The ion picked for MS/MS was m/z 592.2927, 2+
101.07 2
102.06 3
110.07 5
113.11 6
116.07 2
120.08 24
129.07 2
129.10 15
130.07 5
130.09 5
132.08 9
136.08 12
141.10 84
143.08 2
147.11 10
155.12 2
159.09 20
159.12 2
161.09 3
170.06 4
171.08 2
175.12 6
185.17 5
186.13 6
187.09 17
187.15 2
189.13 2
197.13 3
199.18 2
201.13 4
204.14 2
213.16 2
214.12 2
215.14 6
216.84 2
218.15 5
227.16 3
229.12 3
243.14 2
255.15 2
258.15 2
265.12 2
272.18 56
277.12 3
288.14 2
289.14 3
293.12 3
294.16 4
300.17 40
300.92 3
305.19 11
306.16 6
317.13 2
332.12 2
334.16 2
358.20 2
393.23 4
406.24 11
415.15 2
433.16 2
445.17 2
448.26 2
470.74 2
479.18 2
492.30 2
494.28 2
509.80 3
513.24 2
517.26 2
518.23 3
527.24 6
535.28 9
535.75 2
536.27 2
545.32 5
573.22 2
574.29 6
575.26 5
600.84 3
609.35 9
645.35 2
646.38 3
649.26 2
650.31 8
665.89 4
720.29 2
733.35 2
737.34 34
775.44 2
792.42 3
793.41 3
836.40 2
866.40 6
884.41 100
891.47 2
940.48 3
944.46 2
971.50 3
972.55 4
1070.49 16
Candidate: IWFSDETSAK
Confidence: almost certain
Mods: none
Calculated monoisotopic mass: 1182.5557 Da
Error: +12.8 ppm
Explained intensity: 55%
Observed mass: 1182.571 Da
Stretches of unproven order: none
Explained peaks:
ion	m/z
y8	884.41
a2	272.18
b2	300.17
y7	737.34
immonium F	120.08
immonium W	159.09
y9	1070.49
y1-H2O	129.10
y3	305.19
y4	406.24
y1	147.11
y5	535.28
y6	650.31
y8-H2O	866.40
y9-NH3^2	527.24
WF-CO internal	306.16
y1-NH3	130.09
y2	218.15
y2-NH3	201.13
immonium E	102.06
WF internal	334.16
SDET internal	433.16
SDE internal	332.12
y9^2	535.75
FSDE internal	479.18
y5-H2O	517.26

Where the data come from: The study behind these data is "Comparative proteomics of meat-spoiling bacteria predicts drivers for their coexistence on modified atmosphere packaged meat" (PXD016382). Recorded for this sample: material: bacterial cells; medium: meat simulation medium; time: exponential growth phase. Proteins were digested with trypsin. Acquisition: HCD on Q Exactive HF-X.